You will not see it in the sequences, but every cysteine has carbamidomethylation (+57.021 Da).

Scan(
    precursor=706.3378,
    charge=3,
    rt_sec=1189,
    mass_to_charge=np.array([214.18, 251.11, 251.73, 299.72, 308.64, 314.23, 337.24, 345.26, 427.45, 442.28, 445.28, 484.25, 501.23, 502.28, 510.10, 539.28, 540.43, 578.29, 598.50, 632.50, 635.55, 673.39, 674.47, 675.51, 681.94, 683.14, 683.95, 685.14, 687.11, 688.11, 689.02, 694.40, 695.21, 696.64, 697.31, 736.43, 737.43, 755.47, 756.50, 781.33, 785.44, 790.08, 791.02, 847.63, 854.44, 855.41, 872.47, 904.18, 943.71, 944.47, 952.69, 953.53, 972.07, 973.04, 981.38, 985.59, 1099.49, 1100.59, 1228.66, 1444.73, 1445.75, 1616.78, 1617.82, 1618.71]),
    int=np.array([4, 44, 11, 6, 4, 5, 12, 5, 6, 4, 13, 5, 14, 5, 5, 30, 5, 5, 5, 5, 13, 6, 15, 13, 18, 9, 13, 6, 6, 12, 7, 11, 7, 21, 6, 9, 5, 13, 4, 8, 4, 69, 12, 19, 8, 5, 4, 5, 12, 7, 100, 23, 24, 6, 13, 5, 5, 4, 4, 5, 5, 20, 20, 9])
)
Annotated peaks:
  501.23 y4
  251.11 y4^2
  308.64 y5^2
  673.39 y6
  337.24 y6^2
  445.28 y8^2
  510.10 y9^2
  632.50 y11^2
  681.94 y12^2
  790.08 y14^2
  847.63 y15^2
  904.18 y16^2
  952.69 y17^2
  635.55 y17^3
  214.18 b2
  539.28 b5
  755.47 b7
  854.44 b8
  985.59 b9
  1099.49 b10
  1228.66 b11
  1444.73 b13
  1616.78 b15
  972.07 b18^2
  785.44 y7-17
  872.47 y8-17
  943.71 y17-18^2
  781.33 y14-17^2 or y14-18^2
  502.28 y4 iso1
  540.43 b5 iso1
  756.50 b7 iso1
  855.41 b8 iso1
  1100.59 b10 iso1
  1445.75 b13 iso1
  1617.82 b15 iso1
Call: GRPLDSEVMNESEGN(+0.98)GLRR, very strong
Modifications: deamidation on N15
Chemical formula: C84H141N29O33S
Monoisotopic mass: 2115.9967 Da
Precursor error: -2.4 ppm
Matched intensity: 67%
Bond coverage: 13 of 18
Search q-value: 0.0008
Species: Trypanosoma brucei

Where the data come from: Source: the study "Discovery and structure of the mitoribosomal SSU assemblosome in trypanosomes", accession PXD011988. Sample from Trypanosoma brucei brucei TREU927. Affinity-purified small subunit assembly intermediate of the Trypanosoma brucei mitochondrial ribosome was analysed by LC-MS/MS to inventory mitoribosomal proteins and maturation factors. The inventory supported a cryo-EM structure. No comparison groups are designed. Recorded for this sample: strain: TREU927; material: affinity-purified mitoribosomal small subunit assembly intermediate. Protease for the digest: trypsin. Instrument: LTQ Orbitrap Elite. MS2 resolution: low (0.5 m/z tolerance).